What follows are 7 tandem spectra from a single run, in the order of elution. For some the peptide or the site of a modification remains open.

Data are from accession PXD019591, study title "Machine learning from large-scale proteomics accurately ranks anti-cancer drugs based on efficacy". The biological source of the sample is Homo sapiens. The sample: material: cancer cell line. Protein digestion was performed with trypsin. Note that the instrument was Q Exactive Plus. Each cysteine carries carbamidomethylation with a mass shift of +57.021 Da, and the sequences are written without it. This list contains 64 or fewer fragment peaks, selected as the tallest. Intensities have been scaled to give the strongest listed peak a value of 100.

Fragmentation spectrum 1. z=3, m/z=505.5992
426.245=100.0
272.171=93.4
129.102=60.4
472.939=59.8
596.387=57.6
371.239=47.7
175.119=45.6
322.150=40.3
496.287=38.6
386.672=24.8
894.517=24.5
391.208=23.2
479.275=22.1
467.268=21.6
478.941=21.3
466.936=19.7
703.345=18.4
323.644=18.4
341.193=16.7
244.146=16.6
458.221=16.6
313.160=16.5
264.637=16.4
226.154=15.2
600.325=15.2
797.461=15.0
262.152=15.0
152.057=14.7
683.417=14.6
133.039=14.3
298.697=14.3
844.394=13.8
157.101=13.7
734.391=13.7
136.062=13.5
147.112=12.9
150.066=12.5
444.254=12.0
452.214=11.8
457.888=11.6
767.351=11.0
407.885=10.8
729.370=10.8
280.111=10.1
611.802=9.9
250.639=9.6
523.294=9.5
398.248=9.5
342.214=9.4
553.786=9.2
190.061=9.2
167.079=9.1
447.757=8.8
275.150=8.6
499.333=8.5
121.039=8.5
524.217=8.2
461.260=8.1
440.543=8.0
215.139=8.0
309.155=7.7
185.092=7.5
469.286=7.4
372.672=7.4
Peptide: RSS(+79.97)LPPNSPKPVR, probability 65%; else RS(+79.97)SLPPNSPKPVR, probability 35%
The peaks do not settle the modification site.
Fragment annotation for the first candidate: 175.119 [y1+] | 262.152 [b5-H3PO4++] | 298.697 [y5++] | 309.155 [internal PPN] | 313.160 [b3-H3PO4+] | 342.214 [y6++] | 371.239 [y3+] | 426.245 [b4-H3PO4+] | 447.757 [y8++] | 472.939 [precursor-H3PO4+++] | 496.287 [y9++] | 499.333 [y4+] | 523.294 [b5-H3PO4+] | 524.217 [b4+] | 596.387 [y5+] | 683.417 [y6+] | 734.391 [b7-H3PO4+] | 797.461 [y7+] | 894.517 [y8+]

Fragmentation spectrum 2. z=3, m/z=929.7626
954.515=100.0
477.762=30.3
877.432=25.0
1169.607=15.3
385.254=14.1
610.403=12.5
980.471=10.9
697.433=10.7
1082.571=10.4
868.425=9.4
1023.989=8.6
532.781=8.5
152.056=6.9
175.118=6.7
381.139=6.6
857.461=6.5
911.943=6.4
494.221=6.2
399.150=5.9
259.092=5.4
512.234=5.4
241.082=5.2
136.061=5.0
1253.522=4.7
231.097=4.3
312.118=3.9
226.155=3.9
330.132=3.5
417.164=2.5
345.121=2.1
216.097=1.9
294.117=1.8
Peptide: EEASLLSHS(+79.97)PGTSNQSQPCSPKPIR, probability 90%
Fragment annotation: 175.118 [y1+] | 216.097 [internal QS] | 226.155 [internal PK] | 231.097 [a2+] | 241.082 [b2-H2O+] | 259.092 [b2+] | 312.118 [b3-H2O+] | 330.132 [b3+] | 345.121 [internal PCS] | 385.254 [y3+] | 399.150 [b4-H2O+] | 417.164 [b4+] | 477.762 [y8++] | 512.234 [b5-H2O+] | 532.781 [y9-H2O++] | 610.403 [y5+] | 697.433 [y6+] | 857.461 [y7+] | 868.425 [y16-H2O++] | 877.432 [y16++] | 911.943 [y17-H3PO4++] | 954.515 [y8+] | 980.471 [y18-H3PO4++] | 1023.989 [y19-H3PO4++] | 1082.571 [y9+] | 1169.607 [y10+]

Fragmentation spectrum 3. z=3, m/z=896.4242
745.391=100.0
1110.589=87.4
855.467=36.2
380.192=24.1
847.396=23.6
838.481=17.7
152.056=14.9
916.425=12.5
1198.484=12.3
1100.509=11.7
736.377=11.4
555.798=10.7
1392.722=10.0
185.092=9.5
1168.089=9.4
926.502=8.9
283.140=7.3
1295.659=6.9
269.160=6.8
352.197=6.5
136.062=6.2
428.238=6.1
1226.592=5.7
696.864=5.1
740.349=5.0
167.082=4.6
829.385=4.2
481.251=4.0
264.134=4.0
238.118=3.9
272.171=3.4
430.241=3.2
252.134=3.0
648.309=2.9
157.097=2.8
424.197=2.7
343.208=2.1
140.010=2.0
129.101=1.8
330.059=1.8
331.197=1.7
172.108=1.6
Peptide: SPS(+79.97)PPTQHTGQPPGQPSAPSQLSAPR, probability 50%; else S(+79.97)PSPPTQHTGQPPGQPSAPSQLSAPR, probability 30%; else SPSPPTQHT(+79.97)GQPPGQPSAPSQLSAPR, probability 5%; else SPSPPT(+79.97)QHTGQPPGQPSAPSQLSAPR, probability 5%
The peaks do not settle the modification site.
Fragment annotation for the first candidate: 157.097 [a2+] | 167.082 [b2-H2O+] | 172.108 [y3++] | 185.092 [b2+] | 252.134 [internal PPG] | 272.171 [y2+] | 283.140 [internal GQP] | 343.208 [y3+] | 380.192 [internal GQPP] | 428.238 [y8++] | 430.241 [y4+] | 555.798 [y11++] | 696.864 [y14++] | 740.349 [b15-H3PO4++] | 745.391 [y15++] | 855.467 [y8+] | 926.502 [y9+] | 1100.509 [b11-H3PO4+] | 1110.589 [y11+] | 1198.484 [b11+] | 1295.659 [y13+] | 1392.722 [y14+]

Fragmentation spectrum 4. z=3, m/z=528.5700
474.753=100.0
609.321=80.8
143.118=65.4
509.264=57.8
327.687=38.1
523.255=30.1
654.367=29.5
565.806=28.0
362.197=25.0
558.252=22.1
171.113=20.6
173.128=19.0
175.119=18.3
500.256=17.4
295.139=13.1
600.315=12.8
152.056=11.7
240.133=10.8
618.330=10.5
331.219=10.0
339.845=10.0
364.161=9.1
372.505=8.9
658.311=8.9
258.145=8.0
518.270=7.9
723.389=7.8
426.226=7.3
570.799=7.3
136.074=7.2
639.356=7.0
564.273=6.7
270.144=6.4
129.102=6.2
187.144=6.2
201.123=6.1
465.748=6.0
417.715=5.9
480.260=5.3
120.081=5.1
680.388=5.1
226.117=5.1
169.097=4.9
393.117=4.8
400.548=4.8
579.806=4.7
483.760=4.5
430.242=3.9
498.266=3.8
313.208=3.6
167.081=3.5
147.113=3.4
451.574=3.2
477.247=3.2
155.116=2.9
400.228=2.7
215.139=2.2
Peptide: GLSLS(+79.97)PQS(+79.97)PPERR, probability 95%
Fragment annotation: 143.118 [a2+] | 171.113 [b2+] | 173.128 [internal LS-CO] | 175.119 [y1+] | 201.123 [internal LS] | 226.117 [internal PQ] | 240.133 [b3-H2O+] | 258.145 [b3+] | 313.208 [y2-H2O+] | 327.687 [y5++] | 331.219 [y2+] | 362.197 [y6-H3PO4++] | 393.117 [internal S(+79.97)PQ] | 426.226 [y7-H3PO4++] | 474.753 [y8-H3PO4++] | 558.252 [y9-H3PO4++] | 654.367 [y5+] | 658.311 [y11-H3PO4++] | 723.389 [y6-H3PO4+]

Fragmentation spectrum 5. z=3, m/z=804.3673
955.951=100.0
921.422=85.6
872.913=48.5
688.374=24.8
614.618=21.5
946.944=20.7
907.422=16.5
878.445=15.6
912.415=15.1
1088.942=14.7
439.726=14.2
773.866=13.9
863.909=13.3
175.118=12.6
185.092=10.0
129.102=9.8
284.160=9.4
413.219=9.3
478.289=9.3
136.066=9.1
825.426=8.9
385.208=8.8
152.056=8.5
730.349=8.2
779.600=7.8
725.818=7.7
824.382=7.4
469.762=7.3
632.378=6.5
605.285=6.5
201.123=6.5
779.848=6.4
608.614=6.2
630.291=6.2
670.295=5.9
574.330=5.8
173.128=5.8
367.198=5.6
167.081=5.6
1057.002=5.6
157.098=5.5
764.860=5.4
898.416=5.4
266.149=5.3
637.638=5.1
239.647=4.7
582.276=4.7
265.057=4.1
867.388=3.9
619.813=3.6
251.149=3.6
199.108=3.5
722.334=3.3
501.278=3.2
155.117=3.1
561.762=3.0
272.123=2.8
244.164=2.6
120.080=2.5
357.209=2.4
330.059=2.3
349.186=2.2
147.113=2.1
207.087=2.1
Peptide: LSTTPS(+79.97)PTSSLHEDGVEDFRR, probability 98%
Fragment annotation: 120.080 [imm(F)] | 129.102 [internal GV-CO] | 157.098 [internal GV] | 173.128 [a2+] | 175.118 [y1+] | 199.108 [internal TP] | 201.123 [b2+] | 239.647 [y3++] | 251.149 [internal LH] | 265.057 [internal PS(+79.97)] | 272.123 [internal DGV] | 284.160 [b3-H2O+] | 385.208 [b4-H2O+] | 439.726 [y7++] | 478.289 [y3+] | 561.762 [y9++] | 630.291 [y10++] | 730.349 [y12++] | 764.860 [y13-H2O++] | 773.866 [y13++] | 824.382 [y14++] | 863.909 [y15-H2O++] | 872.913 [y15++] | 878.445 [y7+] | 907.422 [y16-H3PO4++] | 955.951 [y17-H3PO4++] | 1057.002 [y19-H3PO4++]

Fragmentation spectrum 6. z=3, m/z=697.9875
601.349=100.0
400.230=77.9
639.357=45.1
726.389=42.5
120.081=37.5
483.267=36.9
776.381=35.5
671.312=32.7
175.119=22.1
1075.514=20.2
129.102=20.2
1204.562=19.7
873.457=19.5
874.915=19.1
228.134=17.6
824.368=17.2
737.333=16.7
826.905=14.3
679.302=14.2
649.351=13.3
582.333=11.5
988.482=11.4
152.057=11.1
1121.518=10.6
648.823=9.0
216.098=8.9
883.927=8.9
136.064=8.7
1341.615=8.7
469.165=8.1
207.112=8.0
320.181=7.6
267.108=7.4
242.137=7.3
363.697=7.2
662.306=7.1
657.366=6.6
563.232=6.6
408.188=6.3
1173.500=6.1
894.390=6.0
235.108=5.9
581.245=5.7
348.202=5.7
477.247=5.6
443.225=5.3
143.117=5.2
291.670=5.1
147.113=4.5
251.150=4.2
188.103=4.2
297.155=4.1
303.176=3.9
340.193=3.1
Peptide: GGLNTPLHESDFSGVT(+79.97)PQR, probability 99%
Fragment annotation: 120.081 [imm(F)] | 175.119 [y1+] | 188.103 [internal NT-CO] | 207.112 [internal FS-CO] | 216.098 [internal NT] | 228.134 [b3+] | 235.108 [internal FS] | 242.137 [y4-H3PO4++] | 251.150 [internal LH] | 267.108 [internal HE] | 291.670 [y5-H3PO4++] | 303.176 [y2+] | 320.181 [y6-H3PO4++] | 348.202 [internal PLH] | 363.697 [y7-H3PO4++] | 400.230 [y3+] | 443.225 [b5+] | 469.165 [internal HESD] | 477.247 [internal PLHE] | 483.267 [y4-H3PO4+] | 563.232 [y4-H2O+] | 581.245 [y4+] | 582.333 [y5-H3PO4+] | 639.357 [y6-H3PO4+] | 662.306 [y5-H2O+] | 671.312 [y12-H3PO4++] | 679.302 [internal PLHESD] | 726.389 [y7-H3PO4+] | 737.333 [y6+] | 776.381 [y14-H3PO4++] | 824.368 [y7+] | 826.905 [y15-H3PO4++] | 873.457 [y8-H3PO4+] | 883.927 [y16-H3PO4++] | 988.482 [b10-H2O+] | 1075.514 [y10-H3PO4+] | 1121.518 [b11+] | 1173.500 [y10+] | 1204.562 [y11-H3PO4+] | 1341.615 [y12-H3PO4+]

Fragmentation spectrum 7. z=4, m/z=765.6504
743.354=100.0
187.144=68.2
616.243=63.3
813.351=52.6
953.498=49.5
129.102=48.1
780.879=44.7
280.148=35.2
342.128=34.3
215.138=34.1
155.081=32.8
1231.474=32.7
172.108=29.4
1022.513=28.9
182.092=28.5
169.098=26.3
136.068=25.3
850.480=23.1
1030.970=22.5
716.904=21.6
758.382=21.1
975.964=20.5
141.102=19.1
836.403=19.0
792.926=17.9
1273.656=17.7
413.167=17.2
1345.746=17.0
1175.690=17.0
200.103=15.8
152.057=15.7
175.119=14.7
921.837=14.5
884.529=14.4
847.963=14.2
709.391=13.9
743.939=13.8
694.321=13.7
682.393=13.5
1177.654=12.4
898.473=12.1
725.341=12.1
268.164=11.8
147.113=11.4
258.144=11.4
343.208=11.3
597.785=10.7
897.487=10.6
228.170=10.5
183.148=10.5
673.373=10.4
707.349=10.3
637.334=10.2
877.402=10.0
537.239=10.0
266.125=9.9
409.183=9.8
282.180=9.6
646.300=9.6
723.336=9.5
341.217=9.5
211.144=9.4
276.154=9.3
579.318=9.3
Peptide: QAPAPTVIRDPPSITPAVKS(+79.97)PLPGPSEEK, probability 85%
Fragment annotation: 129.102 [y1-H2O+] | 147.113 [y1+] | 172.108 [a2+] | 182.092 [b2-H2O+] | 200.103 [b2+] | 258.144 [y2-H2O+] | 268.164 [internal PAV] | 276.154 [y2+] | 646.300 [y6+] | 709.391 [y14-H3PO4++] | 725.341 [y7-H2O+] | 743.354 [y7+] | 758.382 [y14++] | 847.963 [b17-H2O++] | 897.487 [b18-H2O++] | 953.498 [y9+] | 1022.513 [y10-H3PO4+]